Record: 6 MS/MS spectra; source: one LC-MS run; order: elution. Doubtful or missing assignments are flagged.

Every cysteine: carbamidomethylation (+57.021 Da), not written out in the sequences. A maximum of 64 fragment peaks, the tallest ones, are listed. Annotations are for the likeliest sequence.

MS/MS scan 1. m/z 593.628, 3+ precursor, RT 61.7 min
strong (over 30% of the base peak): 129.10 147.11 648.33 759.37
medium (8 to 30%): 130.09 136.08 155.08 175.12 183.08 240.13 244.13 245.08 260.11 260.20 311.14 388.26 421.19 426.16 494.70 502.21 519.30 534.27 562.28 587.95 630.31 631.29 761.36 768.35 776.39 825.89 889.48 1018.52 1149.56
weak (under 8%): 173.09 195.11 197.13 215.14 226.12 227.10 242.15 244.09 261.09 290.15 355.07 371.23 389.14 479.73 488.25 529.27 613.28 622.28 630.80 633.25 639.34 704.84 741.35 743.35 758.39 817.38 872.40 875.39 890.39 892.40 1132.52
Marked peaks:
129.10: y1-18
130.09: y1-17
147.11: y1
226.12: b2-18
227.10: b2-17
242.15: internal-IQ
244.13: b2
245.08: internal-DE
260.11: internal-MQ
260.20: y2
261.09: internal-ME
371.23: y3-17
388.26: y3
502.21: b4
519.30: y4
587.95: parent-17^3+
613.28: b5-17
622.28: b10-17^2+
630.31: b5
630.80: b10^2+
639.34: y10^2+
648.33: y5
743.35: b6-18
758.39: y6-18
759.37: y6-17
761.36: b6
776.39: y6
817.38: y13-17^2+
825.89: y13^2+
889.48: y7
890.39: b7
1018.52: y8
1132.52: y9-17
1149.56: y9
Assignment: KDEEKMEIQEMQLK
Certainty: tentative
Close rivals: KDEEKMELQEMQLK, tentative
These differ only by I and L, which have the same mass.

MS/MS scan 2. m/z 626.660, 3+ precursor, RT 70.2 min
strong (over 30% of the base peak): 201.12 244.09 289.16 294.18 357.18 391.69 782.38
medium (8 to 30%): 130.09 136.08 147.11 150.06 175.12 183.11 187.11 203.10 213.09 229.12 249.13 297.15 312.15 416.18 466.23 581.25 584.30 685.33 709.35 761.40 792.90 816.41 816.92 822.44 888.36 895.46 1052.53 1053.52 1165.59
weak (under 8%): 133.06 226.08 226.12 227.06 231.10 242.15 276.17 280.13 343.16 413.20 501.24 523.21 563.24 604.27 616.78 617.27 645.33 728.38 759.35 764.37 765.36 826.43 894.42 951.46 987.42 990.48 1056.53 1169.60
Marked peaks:
130.09: y1-17
147.11: y1
201.12: a2
229.12: b2
276.17: y2-18
294.18: y2
357.18: b3
416.18: internal-KDGD
466.23: y4
563.24: y5-18
581.25: y5
709.35: y6
761.40: y13^2+
792.90: b14^2+
816.41: y14-18^2+
816.92: y14-17^2+
822.44: y7
826.43: b7
951.46: y8
1052.53: y9
1056.53: b9
1165.59: y10
1169.60: b10
Assignment: DLQNNKITEIKDGDFK
Certainty: confident
Protein: Decorin (DCN, P07585)

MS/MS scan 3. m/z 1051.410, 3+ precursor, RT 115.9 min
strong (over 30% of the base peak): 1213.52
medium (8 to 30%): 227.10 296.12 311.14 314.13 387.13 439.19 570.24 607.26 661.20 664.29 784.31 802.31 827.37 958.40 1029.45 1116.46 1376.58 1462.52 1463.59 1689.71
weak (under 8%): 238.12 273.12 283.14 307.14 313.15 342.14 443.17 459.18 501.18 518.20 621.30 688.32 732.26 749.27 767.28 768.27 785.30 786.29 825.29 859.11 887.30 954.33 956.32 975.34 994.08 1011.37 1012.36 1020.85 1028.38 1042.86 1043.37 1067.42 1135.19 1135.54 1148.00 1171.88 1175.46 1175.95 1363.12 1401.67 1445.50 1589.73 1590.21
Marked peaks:
227.10: internal-PE
273.12: b3
296.12: internal-PES-18
314.13: internal-PES
342.14: b4-18
387.13: internal-PEC
439.19: b5-18
501.18: internal-PECN
607.26: y10^2+
661.20: internal-PECNC
664.29: y5
784.31: b8-18
785.30: b8-17
802.31: b8
827.37: y6
958.40: y7
1011.37: b10-17
1029.45: y8
1116.46: y9
1175.46: y19^2+
1175.95: y19^2+ isotope
1213.52: y10
1376.58: y11
1445.50: b13-17
1462.52: b13
1463.59: y12
1689.71: y14
Assignment: GQSSPNCAPECNCPESYPSAMYCDELK selected as M+1
Certainty: leaning
Close rivals: GQSSPNCAPECN[+0.9840]CPESYPSAMYCDELK, doubtful
Protein: Lumican (LUM, P51884)

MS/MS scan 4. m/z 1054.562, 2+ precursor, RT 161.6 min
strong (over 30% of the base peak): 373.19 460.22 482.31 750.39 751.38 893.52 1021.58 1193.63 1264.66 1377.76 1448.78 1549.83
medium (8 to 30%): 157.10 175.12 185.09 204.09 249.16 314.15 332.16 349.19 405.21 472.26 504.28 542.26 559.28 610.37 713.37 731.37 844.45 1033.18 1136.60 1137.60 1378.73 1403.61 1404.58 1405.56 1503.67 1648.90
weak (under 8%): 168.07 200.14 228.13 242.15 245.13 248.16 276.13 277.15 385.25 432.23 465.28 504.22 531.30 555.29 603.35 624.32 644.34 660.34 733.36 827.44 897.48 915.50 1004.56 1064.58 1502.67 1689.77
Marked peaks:
157.10: a2
175.12: y1
185.09: b2
200.14: internal-QV-28
228.13: internal-QV
242.15: internal-LAG
245.13: internal-PF
276.13: internal-FQ
314.15: b3-18
332.16: b3
373.19: internal-PFQ
385.25: y3
432.23: a4
460.22: b4
465.28: y4-17
472.26: internal-PFQV
482.31: y4
542.26: b5-17
559.28: b5
610.37: y5
624.32: y12-17^2+
644.34: internal-PFQVTA
660.34: b6
713.37: b7-18
731.37: b7
844.45: b8
893.52: y8
897.48: b9-18
915.50: b9
1004.56: y9-17
1021.58: y9
1136.60: y10
1137.60: y10 isotope
1193.63: y11
1264.66: y12
1377.76: y13
1448.78: y14
1549.83: y15
1648.90: y16
Assignment: SPFQVTALAGDQPSVQPPLR
Certainty: confident
Protein: Filamin-A (FLNA, P21333)

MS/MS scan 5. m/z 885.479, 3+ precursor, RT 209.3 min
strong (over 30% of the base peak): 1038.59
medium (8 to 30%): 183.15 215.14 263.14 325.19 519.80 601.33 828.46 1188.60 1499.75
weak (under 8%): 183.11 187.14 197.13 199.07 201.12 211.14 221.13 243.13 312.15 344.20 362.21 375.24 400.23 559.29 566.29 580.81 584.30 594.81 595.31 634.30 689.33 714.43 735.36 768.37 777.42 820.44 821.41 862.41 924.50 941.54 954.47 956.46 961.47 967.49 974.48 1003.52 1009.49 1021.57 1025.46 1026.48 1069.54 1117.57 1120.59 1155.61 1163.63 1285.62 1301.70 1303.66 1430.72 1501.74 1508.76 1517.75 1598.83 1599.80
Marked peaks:
183.11: internal-SL-18
183.15: internal-PL-28
187.14: a2
197.13: b2-18
201.12: internal-SL
211.14: internal-PL
215.14: b2
243.13: internal-LE
325.19: internal-PLN
344.20: b3-18
362.21: b3
375.24: y3
519.80: y9^2+
559.29: b9^2+
584.30: y5-17
594.81: b10^2+
595.31: b10^2+ isotope
601.33: y5
828.46: y7
941.54: y8
1003.52: b8
1021.57: y9-17
1038.59: y9
1117.57: b9
1188.60: b10
1301.70: b11
1430.72: b12
1499.75: b13-18
1517.75: b13
1598.83: b14-18
1599.80: b14-17
Assignment: LTFLYLDHNALESVPLNLPESLR
Certainty: confident
Protein: Mimecan (OGN, P20774)

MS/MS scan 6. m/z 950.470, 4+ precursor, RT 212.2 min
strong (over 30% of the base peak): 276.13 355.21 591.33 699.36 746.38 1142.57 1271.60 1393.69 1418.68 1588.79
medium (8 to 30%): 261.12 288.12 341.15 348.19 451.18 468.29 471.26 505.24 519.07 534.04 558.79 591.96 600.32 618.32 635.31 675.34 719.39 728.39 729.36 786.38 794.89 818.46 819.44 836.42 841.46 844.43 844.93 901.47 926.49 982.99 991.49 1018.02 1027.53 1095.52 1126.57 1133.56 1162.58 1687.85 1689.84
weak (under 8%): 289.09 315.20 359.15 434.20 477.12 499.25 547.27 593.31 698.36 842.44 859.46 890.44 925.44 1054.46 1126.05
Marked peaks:
288.12: internal-EAS
348.19: internal-AYL
355.21: y3
468.29: y4
699.36: y6
719.39: b6
786.38: y14-17^2+
794.89: y14^2+
844.43: y15^2+
844.93: y15^2+ isotope
926.49: y8
1018.02: y18^2+
1027.53: y9
1126.05: y20^2+
1142.57: y10
1271.60: y11
1418.68: y12
1588.79: y14
1687.85: y15
Assignment: LRFQSSAVM[+15.9949]ALQEASEAYLVGLFEDTNLCAIHAK
Certainty: fairly confident
Protein: Histone H3.2 (H3C15, Q71DI3)

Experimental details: The sample under study is from Homo sapiens. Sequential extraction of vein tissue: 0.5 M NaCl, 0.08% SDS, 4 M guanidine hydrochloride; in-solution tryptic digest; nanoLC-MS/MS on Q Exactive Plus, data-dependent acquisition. Sample conditions: material: saphenous vein tissue; clinical group: normal saphenous vein; extract: 4 M guanidine hydrochloride extract. Ion dissociation was performed by HCD.